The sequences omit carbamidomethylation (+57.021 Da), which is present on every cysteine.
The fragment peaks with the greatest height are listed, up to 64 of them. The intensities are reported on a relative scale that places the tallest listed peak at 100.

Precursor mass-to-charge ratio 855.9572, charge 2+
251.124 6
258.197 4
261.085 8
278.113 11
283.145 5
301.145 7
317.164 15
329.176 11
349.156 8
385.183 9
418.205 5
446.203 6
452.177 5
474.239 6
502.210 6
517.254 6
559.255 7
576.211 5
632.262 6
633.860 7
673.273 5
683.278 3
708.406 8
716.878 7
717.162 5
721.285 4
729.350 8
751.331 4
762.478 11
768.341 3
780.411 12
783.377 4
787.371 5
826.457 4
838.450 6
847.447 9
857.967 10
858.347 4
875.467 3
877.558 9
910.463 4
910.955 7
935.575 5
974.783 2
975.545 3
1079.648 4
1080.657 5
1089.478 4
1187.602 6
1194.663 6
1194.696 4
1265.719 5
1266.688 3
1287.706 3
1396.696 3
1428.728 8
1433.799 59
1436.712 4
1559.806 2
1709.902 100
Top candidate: YNPAADFGISSSIIKK
Match probability: 0.90
Modified residues: none; Mass error: +0.6 ppm; Matched intensity: 30%; Bonds covered: 6 of 15; Source protein: DUF4421 domain-containing protein (SAMN05444388_10692, A0A1M5PXP7); Residues: 250-265; Measured neutral mass: 1709.900 Da
Fragment matches: 762.48 [y(7)] | 1079.65 [y(10)] | 1194.66 [y(11)] | 1265.72 [y(12)] | 1433.80 [y(14)] | 278.11 [b(2)] | 446.20 [b(4)] | 632.26 [b(6)] | 1436.71 [b(14)] | 708.41 [y(14)-H2O²⁺] | 261.09 [b(2)-NH3] | 418.21 [a(4)] | 847.45 [parent-NH3²⁺] | 559.26 [PAADFG internal] | 1080.66 [y(10) iso1]

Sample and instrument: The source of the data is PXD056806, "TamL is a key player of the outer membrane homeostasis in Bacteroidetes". The sample is from Flavobacterium johnsoniae. Cleavage enzyme: trypsin. The instrument used was timsTOF Pro.